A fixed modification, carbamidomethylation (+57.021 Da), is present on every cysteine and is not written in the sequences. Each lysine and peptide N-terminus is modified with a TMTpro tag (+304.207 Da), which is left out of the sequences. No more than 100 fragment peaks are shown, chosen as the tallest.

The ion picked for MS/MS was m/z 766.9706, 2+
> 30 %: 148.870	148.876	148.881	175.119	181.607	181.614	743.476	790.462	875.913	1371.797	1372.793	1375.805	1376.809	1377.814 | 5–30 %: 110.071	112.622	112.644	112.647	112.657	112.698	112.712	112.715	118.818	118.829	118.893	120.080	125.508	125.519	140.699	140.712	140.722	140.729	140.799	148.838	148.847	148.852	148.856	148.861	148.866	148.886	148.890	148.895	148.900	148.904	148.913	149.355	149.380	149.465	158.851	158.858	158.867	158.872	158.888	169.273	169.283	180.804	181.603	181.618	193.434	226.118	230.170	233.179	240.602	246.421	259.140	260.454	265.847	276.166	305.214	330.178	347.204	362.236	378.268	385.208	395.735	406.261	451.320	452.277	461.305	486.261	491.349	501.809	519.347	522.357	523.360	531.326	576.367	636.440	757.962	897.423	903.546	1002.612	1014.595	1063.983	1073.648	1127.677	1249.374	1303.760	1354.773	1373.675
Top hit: TLGVDLVALATR
ID confidence: firm, 99%
Not ruled out: none in contention
Molecular formula: C62[13C]7H122N16[15N]2O20 | Theoretical neutral mass: 1531.9258 Da | Precursor error: +0.5 ppm | Intensity explained: 26% | Taxon: Homo sapiens | Order taken from the database: V4-D5
Fragment ions:
y1: 175.119
y2-NH3: 259.140
y2: 276.166
intact tag: 305.214
y3-NH3: 330.178
y3: 347.204
a1: 378.268
internal LGVD: 385.208
b1: 406.261
a2: 491.349
b2: 519.347
y5: 531.326
b3: 576.367
y7: 743.476
p-H2O²⁺: 757.962
b5: 790.462
b6: 903.546
b7: 1002.612
y10: 1014.595
b8: 1073.648
y11: 1127.677

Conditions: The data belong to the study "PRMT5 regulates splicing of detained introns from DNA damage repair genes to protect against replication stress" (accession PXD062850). Sampled organism(s): Homo sapiens. Sample details: material: Merkel cell carcinoma cells. Enzymatic digestion was performed using trypsin. The mass spectrometer used was Orbitrap Eclipse, with HCD as the fragmentation method.